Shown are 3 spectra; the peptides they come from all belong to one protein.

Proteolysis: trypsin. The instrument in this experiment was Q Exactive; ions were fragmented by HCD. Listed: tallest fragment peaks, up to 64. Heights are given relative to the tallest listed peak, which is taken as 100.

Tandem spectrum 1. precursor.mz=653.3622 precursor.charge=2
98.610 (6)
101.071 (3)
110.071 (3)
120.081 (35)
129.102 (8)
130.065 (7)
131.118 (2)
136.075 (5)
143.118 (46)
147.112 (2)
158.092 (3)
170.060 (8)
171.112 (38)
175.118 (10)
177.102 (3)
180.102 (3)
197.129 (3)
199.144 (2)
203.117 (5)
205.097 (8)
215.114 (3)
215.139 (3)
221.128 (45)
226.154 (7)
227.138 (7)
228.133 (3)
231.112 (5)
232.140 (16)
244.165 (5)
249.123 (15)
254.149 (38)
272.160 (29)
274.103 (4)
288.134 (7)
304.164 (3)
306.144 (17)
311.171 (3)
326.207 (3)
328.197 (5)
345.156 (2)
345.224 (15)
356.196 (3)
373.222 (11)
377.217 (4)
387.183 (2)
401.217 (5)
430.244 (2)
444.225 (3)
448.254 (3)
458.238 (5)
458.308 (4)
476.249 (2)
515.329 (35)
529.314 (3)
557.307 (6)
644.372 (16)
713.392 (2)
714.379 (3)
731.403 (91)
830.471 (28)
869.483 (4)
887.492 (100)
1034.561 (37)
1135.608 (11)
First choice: GLTFGVSEGILGR
Conf.: high
Lower-ranked matches: none in contention
Identified fragments: immonium F = 120.081 | a2+ = 143.118 | y1-NH3+ = 158.092 | b2+ = 171.112 | y1+ = 175.118 | internal-FG-CO = 177.102 | internal-LT-H2O = 197.129 | internal-FG = 205.097 | y2-NH3+ = 215.114 | internal-LT = 215.139 | internal-TF-CO = 221.128 | internal-TF-H2O = 231.112 | y2+ = 232.140 | a3+ = 244.165 | internal-TF = 249.123 | b3-H2O+ = 254.149 | b3+ = 272.160 | internal-SEG = 274.103 | internal-TFG-H2O = 288.134 | internal-FGV = 304.164 | internal-TFG = 306.144 | y3-NH3+ = 328.197 | y3+ = 345.224 | b4-H2O+ = 401.217 | a5+ = 448.254 | b5-H2O+ = 458.238 | y4+ = 458.308 | b5+ = 476.249 | y5+ = 515.329 | b6-H2O+ = 557.307 | y6+ = 644.372 | y7-H2O+ = 713.392 | y7-NH3+ = 714.379 | y7+ = 731.403 | y8+ = 830.471 | y9-H2O+ = 869.483 | y9+ = 887.492 | y10+ = 1034.561 | y11+ = 1135.608

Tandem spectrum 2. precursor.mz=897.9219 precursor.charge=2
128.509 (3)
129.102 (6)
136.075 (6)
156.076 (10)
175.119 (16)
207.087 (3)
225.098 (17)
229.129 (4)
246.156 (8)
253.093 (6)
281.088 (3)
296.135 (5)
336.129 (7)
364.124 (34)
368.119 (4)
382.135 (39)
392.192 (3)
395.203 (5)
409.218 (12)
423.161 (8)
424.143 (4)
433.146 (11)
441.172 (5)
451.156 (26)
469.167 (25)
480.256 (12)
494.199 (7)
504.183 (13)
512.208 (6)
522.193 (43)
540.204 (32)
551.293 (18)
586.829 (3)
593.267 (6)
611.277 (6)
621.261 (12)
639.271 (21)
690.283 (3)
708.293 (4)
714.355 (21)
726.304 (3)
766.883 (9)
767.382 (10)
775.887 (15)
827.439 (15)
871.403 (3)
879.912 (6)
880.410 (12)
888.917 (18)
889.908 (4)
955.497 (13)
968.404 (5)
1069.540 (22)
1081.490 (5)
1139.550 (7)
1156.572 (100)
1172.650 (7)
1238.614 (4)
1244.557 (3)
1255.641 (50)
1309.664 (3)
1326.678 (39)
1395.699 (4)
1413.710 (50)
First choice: EDHSAVSNQLYAAYAR
Conf.: high
Lower-ranked matches: none in contention
Identified fragments: immonium Y = 136.075 | y1+ = 175.119 | internal-HS-H2O = 207.087 | internal-HS = 225.098 | y2-NH3+ = 229.129 | y2+ = 246.156 | internal-DH = 253.093 | internal-HSA = 296.135 | b3-H2O+ = 364.124 | b3+ = 382.135 | y3-NH3+ = 392.192 | internal-HSAV = 395.203 | y3+ = 409.218 | a4+ = 441.172 | b4-H2O+ = 451.156 | b4+ = 469.167 | y4+ = 480.256 | a5+ = 512.208 | b5-H2O+ = 522.193 | b5+ = 540.204 | y5+ = 551.293 | a6+ = 611.277 | b6-H2O+ = 621.261 | b6+ = 639.271 | b7-H2O+ = 708.293 | y6+ = 714.355 | b7+ = 726.304 | y14-H2O++ = 766.883 | y14-H2O++ 13C = 767.382 | y14++ = 775.887 | y7+ = 827.439 | prec-H2O++ = 888.917 | y8+ = 955.497 | b9+ = 968.404 | y9+ = 1069.540 | b10+ = 1081.490 | y10-NH3+ = 1139.550 | y10+ = 1156.572 | y11-NH3+ = 1238.614 | b11+ = 1244.557 | y11+ = 1255.641 | y12+ = 1326.678 | y13-H2O+ = 1395.699 | y13+ = 1413.710

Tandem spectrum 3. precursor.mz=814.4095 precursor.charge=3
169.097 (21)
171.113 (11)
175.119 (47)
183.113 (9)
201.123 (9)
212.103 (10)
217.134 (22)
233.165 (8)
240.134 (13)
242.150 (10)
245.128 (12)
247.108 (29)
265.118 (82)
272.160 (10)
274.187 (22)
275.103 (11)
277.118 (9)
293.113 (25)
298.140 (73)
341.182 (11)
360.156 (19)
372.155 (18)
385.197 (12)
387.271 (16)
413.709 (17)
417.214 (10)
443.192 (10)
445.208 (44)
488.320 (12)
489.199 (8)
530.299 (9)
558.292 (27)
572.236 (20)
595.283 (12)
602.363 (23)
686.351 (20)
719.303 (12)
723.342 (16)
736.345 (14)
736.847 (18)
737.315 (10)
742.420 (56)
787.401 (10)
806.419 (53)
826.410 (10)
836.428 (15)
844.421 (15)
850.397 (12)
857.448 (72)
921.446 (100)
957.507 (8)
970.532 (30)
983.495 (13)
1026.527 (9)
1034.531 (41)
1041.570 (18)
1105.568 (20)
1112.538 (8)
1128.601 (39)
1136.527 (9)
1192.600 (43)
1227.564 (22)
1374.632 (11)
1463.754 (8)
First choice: EYPAEFIQTGISAIDGM(+15.99)NTLVR
Conf.: high
Lower-ranked matches: none in contention
Identified fragments: internal-PA = 169.097 | internal-GI = 171.113 | y1+ = 175.119 | internal-IS-H2O = 183.113 | internal-IS = 201.123 | internal-IQ = 242.150 | a2+ = 265.118 | internal-TGI = 272.160 | y2+ = 274.187 | b2-H2O+ = 275.103 | internal-EF = 277.118 | b2+ = 293.113 | internal-PAE = 298.140 | b3-H2O+ = 372.155 | y3+ = 387.271 | b4-H2O+ = 443.192 | internal-PAEF = 445.208 | y4+ = 488.320 | internal-PAEFI = 558.292 | b5-H2O+ = 572.236 | y5+ = 602.363 | internal-PAEFIQ = 686.351 | b6-H2O+ = 719.303 | b6+ = 737.315 | y7-CH4SO+ = 742.420 | y15-H2O++ = 787.401 | y7+ = 806.419 | b7+ = 850.397 | y8-CH4SO+ = 857.448 | y8+ = 921.446 | y9-CH4SO+ = 970.532 | y19++ = 1026.527 | y9+ = 1034.531 | y10-CH4SO+ = 1041.570 | y10+ = 1105.568 | y11-CH4SO+ = 1128.601 | b10+ = 1136.527 | y11+ = 1192.600 | y14+ = 1463.754

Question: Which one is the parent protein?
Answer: V-type ATP synthase beta chain (atpB, B5Y8B6, Coprothermobacter proteolyticus).

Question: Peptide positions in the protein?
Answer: GLTFGVSEGILGR (75-87), EYPAEFIQTGISAIDGMNTLVR (121-142), EDHSAVSNQLYAAYAR (362-377).

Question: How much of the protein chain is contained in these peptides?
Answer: 11% of the protein: 51 of 458 residues.